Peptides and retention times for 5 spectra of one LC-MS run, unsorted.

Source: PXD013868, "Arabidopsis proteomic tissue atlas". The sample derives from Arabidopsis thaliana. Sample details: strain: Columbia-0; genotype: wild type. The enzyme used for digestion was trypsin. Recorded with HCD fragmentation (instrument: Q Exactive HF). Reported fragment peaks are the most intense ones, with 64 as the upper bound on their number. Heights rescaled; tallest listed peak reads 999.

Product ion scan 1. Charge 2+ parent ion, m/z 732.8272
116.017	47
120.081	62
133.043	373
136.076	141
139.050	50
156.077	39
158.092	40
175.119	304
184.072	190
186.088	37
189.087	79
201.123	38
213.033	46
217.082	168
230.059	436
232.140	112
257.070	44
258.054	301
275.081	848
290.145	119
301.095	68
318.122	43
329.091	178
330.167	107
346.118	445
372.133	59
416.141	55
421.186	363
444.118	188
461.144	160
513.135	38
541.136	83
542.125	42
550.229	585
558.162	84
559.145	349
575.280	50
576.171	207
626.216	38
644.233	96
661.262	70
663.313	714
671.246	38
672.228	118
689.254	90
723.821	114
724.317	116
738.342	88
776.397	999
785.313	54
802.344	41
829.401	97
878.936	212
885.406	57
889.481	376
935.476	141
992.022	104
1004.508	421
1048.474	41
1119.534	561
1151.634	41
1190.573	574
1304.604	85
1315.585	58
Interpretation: C[Carbamidomethyl]NADDILLEMDR (confidence 99%)
Fragment annotation: a1 at 133.043; y1-NH3 at 158.092; y1 at 175.119; internal NA at 186.088; b2-H2O at 257.070; b2-NH3 at 258.054; b2 at 275.081; y2 at 290.145; a3 at 318.122; b3-NH3 at 329.091; b3 at 346.118; internal NADD at 416.141; y3 at 421.186; b4-NH3 at 444.118; b4 at 461.144; y4 at 550.229; b5-H2O at 558.162; b5-NH3 at 559.145; b5 at 576.171; a6 at 661.262; y5 at 663.313; b6-H2O at 671.246; b6-NH3 at 672.228; b6 at 689.254; precursor-H2O^2 at 723.821; precursor-NH3^2 at 724.317; y6 at 776.397; b7-NH3 at 785.313; b7 at 802.344; y7 at 889.481; y8 at 1004.508; y9 at 1119.534; y10 at 1190.573; y11 at 1304.604
Likely co-fragmented peptide: SELIVGRPEAVYFYEVDGR (3+), giving b2 at 217.082; y2 at 232.140; b3 at 330.167; y5 at 575.280; y6 at 738.342; y7 at 885.406; y8 at 1048.474; b11 at 1151.634
Elution time: 88.3 minutes

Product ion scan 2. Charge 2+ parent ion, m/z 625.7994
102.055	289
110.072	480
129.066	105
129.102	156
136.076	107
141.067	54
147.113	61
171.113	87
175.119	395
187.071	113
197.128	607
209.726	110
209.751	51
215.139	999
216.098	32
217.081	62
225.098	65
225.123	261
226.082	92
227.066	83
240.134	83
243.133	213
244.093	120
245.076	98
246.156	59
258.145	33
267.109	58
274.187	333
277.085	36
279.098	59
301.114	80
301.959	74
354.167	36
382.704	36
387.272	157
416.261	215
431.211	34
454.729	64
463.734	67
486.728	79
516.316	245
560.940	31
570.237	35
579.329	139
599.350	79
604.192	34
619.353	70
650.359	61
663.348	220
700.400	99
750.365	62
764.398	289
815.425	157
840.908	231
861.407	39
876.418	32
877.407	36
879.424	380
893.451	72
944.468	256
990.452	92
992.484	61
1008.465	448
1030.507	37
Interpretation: EIEDTM[Oxidation]EIVR (confidence 99%)
Fragment annotation: a1 at 102.055; y1 at 175.119; a2 at 215.139; internal DT at 217.081; b2-H2O at 225.123; internal ED-H2O at 227.066; b2 at 243.133; internal ED at 245.076; y2 at 274.187; internal M[Oxidation]E at 277.085; b3-H2O at 354.167; y6^2 at 382.704; y3 at 387.272; y7-H2O^2 at 431.211; y4 at 516.316; b5-H2O at 570.237; y5-CH4SO at 599.350; y5 at 663.348; y6-CH4SO at 700.400; y6 at 764.398; y7-CH4SO at 815.425; y7-H2O at 861.407; y7 at 879.424; y8-CH4SO at 944.468; y8-H2O at 990.452; y8 at 1008.465
Elution time: 49.5 minutes

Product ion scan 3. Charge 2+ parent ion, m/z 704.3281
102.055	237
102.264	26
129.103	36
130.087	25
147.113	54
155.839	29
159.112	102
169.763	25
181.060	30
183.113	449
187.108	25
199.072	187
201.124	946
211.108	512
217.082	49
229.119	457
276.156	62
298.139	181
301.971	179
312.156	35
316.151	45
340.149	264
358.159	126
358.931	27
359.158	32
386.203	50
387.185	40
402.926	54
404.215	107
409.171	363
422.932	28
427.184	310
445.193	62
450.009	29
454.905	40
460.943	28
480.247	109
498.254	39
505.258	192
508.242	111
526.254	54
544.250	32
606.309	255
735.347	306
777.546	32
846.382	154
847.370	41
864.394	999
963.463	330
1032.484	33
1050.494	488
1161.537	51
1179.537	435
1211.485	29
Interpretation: EVESVEETTQEK (confidence 99%)
Fragment annotation: a1 at 102.055; y1-H2O at 129.103; y1-NH3 at 130.087; y1 at 147.113; internal SV-CO at 159.112; internal SV at 187.108; internal ES-H2O at 199.072; a2 at 201.124; b2-H2O at 211.108; internal ES at 217.082; b2 at 229.119; y2 at 276.156; internal VES-H2O at 298.139; internal VES at 316.151; b3-H2O at 340.149; b3 at 358.159; internal TQE at 359.158; y3-H2O at 386.203; y3-NH3 at 387.185; y3 at 404.215; b4-H2O at 427.184; b4 at 445.193; y4 at 505.258; b5-H2O at 526.254; y5 at 606.309; y6 at 735.347; y7-H2O at 846.382; y7-NH3 at 847.370; y7 at 864.394; y8 at 963.463; y9-H2O at 1032.484; y9 at 1050.494; y10-H2O at 1161.537; y10 at 1179.537
Elution time: 32.6 minutes

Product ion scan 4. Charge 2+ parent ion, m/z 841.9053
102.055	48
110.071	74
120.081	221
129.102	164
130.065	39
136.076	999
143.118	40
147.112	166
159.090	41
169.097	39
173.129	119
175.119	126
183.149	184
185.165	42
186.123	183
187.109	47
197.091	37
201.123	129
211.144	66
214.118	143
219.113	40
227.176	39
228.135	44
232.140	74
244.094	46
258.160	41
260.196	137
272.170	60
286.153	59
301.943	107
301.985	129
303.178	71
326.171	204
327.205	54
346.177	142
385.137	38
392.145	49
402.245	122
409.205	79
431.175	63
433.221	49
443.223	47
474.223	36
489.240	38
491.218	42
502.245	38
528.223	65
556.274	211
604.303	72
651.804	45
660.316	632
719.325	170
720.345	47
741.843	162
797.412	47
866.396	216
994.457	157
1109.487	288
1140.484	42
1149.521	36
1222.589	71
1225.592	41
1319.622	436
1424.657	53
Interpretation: LSYPLDQFDSDVAGR (confidence 99%)
Fragment annotation: immonium F at 120.081; immonium Y at 136.076; a2 at 173.129; y1 at 175.119; internal PL-CO at 183.149; b2 at 201.123; internal PL at 211.144; internal VAG at 228.135; y2 at 232.140; internal DQ at 244.094; y3-NH3 at 286.153; y3 at 303.178; internal PLD at 326.171; b3-H2O at 346.177; y4 at 402.245; b4-H2O at 443.223; y6 at 604.303; y12-NH3^2 at 651.804; y12^2 at 660.316; y7 at 719.325; y13^2 at 741.843; y8 at 866.396; y9 at 994.457; y10 at 1109.487; b10-NH3 at 1149.521; y12 at 1319.622
Elution time: 86.1 minutes

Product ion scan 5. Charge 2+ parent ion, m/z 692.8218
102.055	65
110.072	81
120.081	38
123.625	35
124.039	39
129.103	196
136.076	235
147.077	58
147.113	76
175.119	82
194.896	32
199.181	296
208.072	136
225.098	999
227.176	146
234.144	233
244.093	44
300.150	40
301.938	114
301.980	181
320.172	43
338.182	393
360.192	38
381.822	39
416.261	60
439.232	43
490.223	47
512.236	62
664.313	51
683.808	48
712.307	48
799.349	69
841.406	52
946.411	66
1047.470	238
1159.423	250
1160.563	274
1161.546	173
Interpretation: SHITFSAEYDSK (confidence 99%)
Fragment annotation: immonium E at 102.055; immonium H at 110.072; immonium F at 120.081; y1-H2O at 129.103; immonium Y at 136.076; y1 at 147.113; b2 at 225.098; y2 at 234.144; b3-H2O at 320.172; b3 at 338.182; b4 at 439.232; y4 at 512.236; precursor-H2O^2 at 683.808; y6 at 712.307; y7 at 799.349; y8 at 946.411; y9 at 1047.470; y10 at 1160.563
Elution time: 49.6 minutes